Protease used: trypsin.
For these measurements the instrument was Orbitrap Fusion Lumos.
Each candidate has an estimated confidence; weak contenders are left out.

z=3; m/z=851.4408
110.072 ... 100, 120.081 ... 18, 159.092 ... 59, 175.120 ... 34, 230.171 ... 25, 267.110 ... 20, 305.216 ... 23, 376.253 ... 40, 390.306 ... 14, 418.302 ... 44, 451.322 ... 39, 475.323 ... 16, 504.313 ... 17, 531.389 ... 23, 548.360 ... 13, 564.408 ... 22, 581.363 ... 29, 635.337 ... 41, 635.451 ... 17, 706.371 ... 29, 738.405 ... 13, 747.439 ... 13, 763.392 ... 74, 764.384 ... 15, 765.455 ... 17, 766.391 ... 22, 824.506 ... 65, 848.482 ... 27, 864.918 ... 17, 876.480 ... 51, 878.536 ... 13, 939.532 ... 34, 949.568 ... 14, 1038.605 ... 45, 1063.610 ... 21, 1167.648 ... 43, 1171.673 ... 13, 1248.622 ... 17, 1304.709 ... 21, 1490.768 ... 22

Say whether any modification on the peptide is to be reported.
Yes. Modification list: a TMTpro tag on the N-terminus.

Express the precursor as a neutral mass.
A neutral mass of 2551.301 Da follows from (m/z − 1.00728) × 3.

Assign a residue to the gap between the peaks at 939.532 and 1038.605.
The match is valine (V): gap 99.073, residue mass 99.068.

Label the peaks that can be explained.
mz,ion
110.072,Imm-H
120.081,Imm-F
159.092,Imm-W
175.120,y1
267.110,internal EH
305.216,tag ion
376.253,b1
504.313,b2
548.360,y4
706.371,b4
763.392,b5
824.506,y6
848.482,a6
864.918,b13^2
876.480,b6
939.532,y7
1038.605,y8
1167.648,y9
1248.622,b9
1304.709,y10
1490.768,y12

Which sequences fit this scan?
(tmtpro)-AQSDGIWGEHEVDYILFLR
Reliability: 0.90
Other possibilities: none
Probable co-eluting peptide: (tmtpro)-LYPSLANIQEVSANIAIK(tmtpro) (3+), giving y1 451.322, y2 564.408, b2 581.363, b4 765.455, b5 878.536, b6 949.568, b7 1063.610